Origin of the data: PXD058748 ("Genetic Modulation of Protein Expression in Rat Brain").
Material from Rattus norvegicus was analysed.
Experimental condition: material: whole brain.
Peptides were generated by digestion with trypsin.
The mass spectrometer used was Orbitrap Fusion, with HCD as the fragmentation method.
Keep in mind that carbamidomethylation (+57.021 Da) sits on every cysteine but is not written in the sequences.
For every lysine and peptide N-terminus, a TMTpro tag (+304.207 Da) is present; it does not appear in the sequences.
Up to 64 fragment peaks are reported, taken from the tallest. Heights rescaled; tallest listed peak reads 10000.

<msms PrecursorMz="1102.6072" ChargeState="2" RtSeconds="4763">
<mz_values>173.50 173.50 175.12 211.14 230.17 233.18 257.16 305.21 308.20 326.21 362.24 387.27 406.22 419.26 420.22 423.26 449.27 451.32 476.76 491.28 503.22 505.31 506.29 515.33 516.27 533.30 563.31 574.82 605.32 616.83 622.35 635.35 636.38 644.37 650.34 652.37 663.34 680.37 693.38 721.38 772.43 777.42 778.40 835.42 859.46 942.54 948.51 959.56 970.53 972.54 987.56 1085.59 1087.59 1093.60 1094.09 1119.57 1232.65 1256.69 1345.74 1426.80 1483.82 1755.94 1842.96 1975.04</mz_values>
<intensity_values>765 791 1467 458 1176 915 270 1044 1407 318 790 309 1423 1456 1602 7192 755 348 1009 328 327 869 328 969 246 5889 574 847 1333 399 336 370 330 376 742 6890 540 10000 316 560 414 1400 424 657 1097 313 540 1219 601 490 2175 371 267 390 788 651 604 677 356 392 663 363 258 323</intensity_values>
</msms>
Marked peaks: 175.12 = y1 +R; 387.27 = y3 +LV; 515.33 = y4 +Q; 644.37 = y5 +E; 772.43 = y6 +Q; 859.46 = y7 +S; 972.54 = y8 +I; 1256.69 = y11 +GNL; 1426.80 = y13 +GL; 1483.82 = y14 +G; 1755.94 = y18; 1842.96 = y19 +S; 362.24 = b1 +G; 449.27 = b2 +S; 506.29 = b3 +G; 563.31 = b4 +G; 650.34 = b5 +S; 721.38 = b6 +A; 778.40 = b7 +G; 835.42 = b8 +G; 948.51 = b9 +L; 1119.57 = b11 +GN; 1232.65 = b12 +L; 1345.74 = b13 +I; 257.16 = y2-NH3; 622.35 = a5; 693.38 = a6; 1093.60 = parent-H2O++; 1094.09 = parent-NH3++; 305.21 = tag ion
ID: GSGGSAGGLGNLISQEQLVR
Conf.: 90%
Lower-ranked matches: none
Modified residues: only the fixed ones
Formula: C86[13C]7H159N27[15N]2O32
Precursor error: +5.3 ppm
Explained intensity: 25%
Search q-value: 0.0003
From protein: Glycerol-3-phosphate acyltransferase 1, mitochondrial (Gpam, P97564)
Position in protein: 598-617
Organism: Rattus norvegicus
Measured neutral mass: 2203.200 Da
Order not fixed by the main ion series: G10-N11, L18-V19